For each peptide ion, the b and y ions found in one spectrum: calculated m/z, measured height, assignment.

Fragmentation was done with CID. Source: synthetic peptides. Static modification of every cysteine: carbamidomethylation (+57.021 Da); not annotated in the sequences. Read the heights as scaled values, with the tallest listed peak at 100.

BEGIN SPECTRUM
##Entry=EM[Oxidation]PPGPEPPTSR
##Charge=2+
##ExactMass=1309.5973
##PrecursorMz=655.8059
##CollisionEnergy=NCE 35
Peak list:
{277.085, 2} <b2>,
{517.767, 100} <y10^2+>,
{557.304, 22} <y5>,
{754.308, 2} <b7>,
{783.400, 5} <y7>,
{937.474, 4} <y9>,
{1034.526, 7} <y10>
END SPECTRUM

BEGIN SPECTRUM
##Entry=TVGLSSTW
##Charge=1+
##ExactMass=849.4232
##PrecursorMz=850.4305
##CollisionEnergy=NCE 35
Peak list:
{258.145, 6} <b3>,
{306.145, 7} <y2>,
{371.229, 10} <b4>,
{393.177, 9} <y3>,
{458.261, 28} <b5>,
{480.209, 25} <y4>,
{545.293, 19} <b6>,
{593.293, 27} <y5>,
{646.341, 56} <b7>,
{650.314, 100} <y6>
END SPECTRUM

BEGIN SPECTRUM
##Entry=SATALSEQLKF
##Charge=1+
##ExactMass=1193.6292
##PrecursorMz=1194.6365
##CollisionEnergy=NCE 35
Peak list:
{407.265, 1} <y3>,
{444.245, 11} <b5>,
{531.277, 5} <b6>,
{535.324, 14} <y4>,
{660.320, 9} <b7>,
{664.366, 12} <y5>,
{751.398, 30} <y6>,
{788.378, 42} <b8>,
{864.483, 17} <y7>,
{901.463, 100} <b9>,
{935.520, 12} <y8>,
{1029.557, 12} <b10>,
{1036.567, 15} <y9>,
{1107.604, 1} <y10>
END SPECTRUM

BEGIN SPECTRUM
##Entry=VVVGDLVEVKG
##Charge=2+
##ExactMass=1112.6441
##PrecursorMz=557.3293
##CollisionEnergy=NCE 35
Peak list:
{199.144, 17} <b2>,
{204.134, 8} <y2>,
{298.213, 6} <b3>,
{303.203, 5} <y3>,
{355.234, 3} <b4>,
{432.245, 13} <y4>,
{458.261, 22} <y9^2+>,
{470.261, 5} <b5>,
{507.795, 6} <y10^2+>,
{519.813, 28} <b10^2+>,
{531.314, 19} <y5>,
{583.345, 5} <b6>,
{644.398, 4} <y6>,
{682.413, 15} <b7>,
{759.425, 7} <y7>,
{811.456, 11} <b8>,
{816.446, 31} <y8>,
{910.524, 37} <b9>,
{915.515, 100} <y9>,
{1014.583, 2} <y10>
END SPECTRUM

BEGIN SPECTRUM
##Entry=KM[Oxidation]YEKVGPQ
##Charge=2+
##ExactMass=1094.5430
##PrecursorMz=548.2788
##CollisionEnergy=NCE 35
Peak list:
{244.129, 20} <y2>,
{264.661, 2} <y5^2+>,
{276.138, 9} <b2>,
{301.151, 25} <y3>,
{400.219, 9} <y4>,
{410.714, 5} <y7^2+>,
{439.201, 6} <b3>,
{475.244, 14} <b8^2+>,
{484.231, 41} <y8^2+>,
{528.314, 19} <y5>,
{568.244, 10} <b4>,
{657.357, 25} <y6>,
{696.339, 8} <b5>,
{795.407, 21} <b6>,
{820.420, 82} <y7>,
{852.428, 10} <b7>,
{949.481, 5} <b8>,
{967.455, 100} <y8>
END SPECTRUM

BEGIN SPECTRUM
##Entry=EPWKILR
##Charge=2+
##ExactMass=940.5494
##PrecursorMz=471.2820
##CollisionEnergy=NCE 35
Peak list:
{175.119, 19} <y1>,
{227.103, 2} <b2>,
{265.195, 2} <y4^2+>,
{271.142, 4} <b4^2+>,
{288.203, 63} <y2>,
{358.234, 74} <y5^2+>,
{384.226, 4} <b6^2+>,
{401.287, 50} <y3>,
{406.761, 100} <y6^2+>,
{413.182, 6} <b3>,
{529.382, 22} <y4>,
{541.277, 5} <b4>,
{654.361, 2} <b5>,
{715.461, 15} <y5>,
{767.445, 8} <b6>,
{812.514, 2} <y6>
END SPECTRUM

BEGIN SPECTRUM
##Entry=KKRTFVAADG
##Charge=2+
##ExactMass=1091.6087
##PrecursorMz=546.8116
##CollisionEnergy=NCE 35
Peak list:
{191.066, 2} <y2>,
{333.140, 2} <y4>,
{380.745, 3} <b6^2+>,
{416.264, 12} <b7^2+>,
{451.782, 40} <b8^2+>,
{482.764, 6} <y9^2+>,
{509.296, 100} <b9^2+>,
{514.346, 6} <b4>,
{661.414, 1} <b5>,
{760.483, 8} <b6>,
{831.520, 5} <b7>,
{836.426, 3} <y8>,
{902.557, 2} <b8>,
{964.521, 3} <y9>
END SPECTRUM

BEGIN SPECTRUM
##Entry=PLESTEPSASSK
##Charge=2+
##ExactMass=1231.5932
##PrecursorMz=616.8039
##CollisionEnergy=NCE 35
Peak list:
{211.144, 19} <b2>,
{234.145, 1} <y2>,
{321.177, 5} <y3>,
{340.187, 25} <b3>,
{392.214, 2} <y4>,
{427.219, 10} <b4>,
{479.246, 2} <y5>,
{511.735, 2} <y10^2+>,
{528.266, 4} <b5>,
{568.278, 4} <y11^2+>,
{576.299, 69} <y6>,
{657.309, 22} <b6>,
{705.341, 23} <y7>,
{806.389, 28} <y8>,
{841.394, 3} <b8>,
{893.421, 64} <y9>,
{912.431, 3} <b9>,
{999.463, 2} <b10>,
{1022.464, 100} <y10>,
{1086.495, 1} <b11>,
{1135.548, 11} <y11>
END SPECTRUM

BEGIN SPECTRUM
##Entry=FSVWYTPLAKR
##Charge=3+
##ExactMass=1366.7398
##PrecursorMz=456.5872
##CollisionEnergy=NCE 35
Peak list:
{235.108, 22} <b2>,
{292.698, 9} <y5^2+>,
{334.176, 4} <b3>,
{343.221, 7} <y6^2+>,
{424.753, 41} <y7^2+>,
{517.793, 93} <y8^2+>,
{520.255, 4} <b4>,
{567.327, 100} <y9^2+>,
{584.388, 9} <y5>,
{610.843, 30} <y10^2+>,
{685.436, 4} <y6>
END SPECTRUM

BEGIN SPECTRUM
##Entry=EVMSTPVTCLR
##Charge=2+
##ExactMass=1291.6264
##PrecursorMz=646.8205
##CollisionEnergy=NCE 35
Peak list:
{229.118, 5} <b2>,
{288.203, 2} <y2>,
{360.159, 5} <b3>,
{373.205, 3} <y6^2+>,
{447.191, 2} <b4>,
{448.234, 7} <y3>,
{467.245, 2} <y8^2+>,
{532.765, 14} <y9^2+>,
{548.238, 10} <b5>,
{549.281, 12} <y4>,
{582.299, 2} <y10^2+>,
{744.360, 2} <b7>,
{745.403, 100} <y6>,
{845.407, 1} <b8>,
{846.450, 15} <y7>,
{933.482, 18} <y8>,
{1064.523, 11} <y9>,
{1118.522, 1} <b10>
END SPECTRUM

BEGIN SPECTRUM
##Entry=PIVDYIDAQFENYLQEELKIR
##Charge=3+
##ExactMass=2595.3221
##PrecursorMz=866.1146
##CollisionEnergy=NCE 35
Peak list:
{310.213, 5} <b3>,
{416.298, 2} <y3>,
{425.239, 16} <b4>,
{588.303, 12} <b5>,
{658.425, 5} <y5>,
{701.387, 7} <b6>,
{717.883, 2} <y11^2+>,
{787.467, 7} <y6>,
{816.414, 7} <b7>,
{915.526, 9} <y7>,
{948.479, 47} <y15^2+>,
{1015.509, 5} <b9>,
{1028.610, 9} <y8>,
{1193.600, 100} <y19^2+>,
{1250.142, 9} <y20^2+>,
{1305.716, 7} <y10>,
{1434.759, 5} <y11>,
{1581.827, 5} <y12>
END SPECTRUM

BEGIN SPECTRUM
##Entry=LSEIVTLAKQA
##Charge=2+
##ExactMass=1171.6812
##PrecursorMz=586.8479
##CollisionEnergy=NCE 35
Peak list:
{201.123, 11} <b2>,
{218.114, 17} <y2>,
{330.166, 9} <b3>,
{346.208, 19} <y3>,
{417.246, 21} <y4>,
{443.250, 12} <b4>,
{478.295, 6} <b9^2+>,
{486.790, 13} <y9^2+>,
{530.330, 12} <y5>,
{542.318, 100} <b5>,
{631.377, 32} <y6>,
{643.366, 6} <b6>,
{730.446, 18} <y7>,
{756.450, 15} <b7>,
{827.487, 23} <b8>,
{843.530, 6} <y8>,
{955.582, 40} <b9>,
{972.572, 5} <y9>,
{1083.641, 1} <b10>
END SPECTRUM